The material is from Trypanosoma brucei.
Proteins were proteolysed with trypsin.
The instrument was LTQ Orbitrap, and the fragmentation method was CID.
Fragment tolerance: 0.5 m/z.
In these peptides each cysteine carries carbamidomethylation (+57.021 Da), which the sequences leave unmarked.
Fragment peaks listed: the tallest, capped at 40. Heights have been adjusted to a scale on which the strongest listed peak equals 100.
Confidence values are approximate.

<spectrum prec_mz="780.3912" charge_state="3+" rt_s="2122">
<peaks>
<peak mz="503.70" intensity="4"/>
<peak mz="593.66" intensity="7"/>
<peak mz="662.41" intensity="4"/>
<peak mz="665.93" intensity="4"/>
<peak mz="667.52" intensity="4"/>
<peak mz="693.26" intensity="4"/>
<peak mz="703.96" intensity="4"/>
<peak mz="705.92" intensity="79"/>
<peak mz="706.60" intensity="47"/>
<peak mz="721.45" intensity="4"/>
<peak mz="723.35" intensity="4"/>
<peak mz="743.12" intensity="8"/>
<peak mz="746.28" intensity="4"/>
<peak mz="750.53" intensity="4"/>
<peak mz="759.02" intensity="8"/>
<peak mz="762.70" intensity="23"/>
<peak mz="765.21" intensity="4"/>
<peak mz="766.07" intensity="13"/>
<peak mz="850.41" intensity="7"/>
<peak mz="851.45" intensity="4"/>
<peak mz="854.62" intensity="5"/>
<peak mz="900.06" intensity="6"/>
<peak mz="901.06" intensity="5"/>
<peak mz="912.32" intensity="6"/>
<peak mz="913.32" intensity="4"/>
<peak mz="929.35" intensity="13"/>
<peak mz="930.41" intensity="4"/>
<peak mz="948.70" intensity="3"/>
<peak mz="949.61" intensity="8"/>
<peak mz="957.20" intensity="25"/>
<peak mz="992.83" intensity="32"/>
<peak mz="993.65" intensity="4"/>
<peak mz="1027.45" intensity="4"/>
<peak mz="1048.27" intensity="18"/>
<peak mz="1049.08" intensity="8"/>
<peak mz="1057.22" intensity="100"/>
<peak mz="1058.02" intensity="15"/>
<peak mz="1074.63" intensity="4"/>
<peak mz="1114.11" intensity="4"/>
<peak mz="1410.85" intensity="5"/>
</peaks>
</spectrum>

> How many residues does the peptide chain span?
Its length is 20 residues.

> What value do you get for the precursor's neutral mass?
Applying (m/z − 1.00728) × 3 yields 2338.152 Da.

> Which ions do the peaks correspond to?
721.45 y6, 850.41 y7, 949.61 y8, 593.66 y10^2, 1410.85 y12, 705.92 y12^2, 762.70 y13^2, 900.06 y15^2, 957.20 y16^2, 992.83 y17^2, 1057.22 y18^2, 929.35 b8, 1048.27 y18-18^2 or y9, 851.45 y7 13C, 930.41 b8 13C

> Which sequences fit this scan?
{"IIEANCDIPQHVVESMQSIR": "very strong"}

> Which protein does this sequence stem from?
Peptidase M20/M25/M40, putative (Tb06.28F21.350, Q581E8), residues 258 to 277.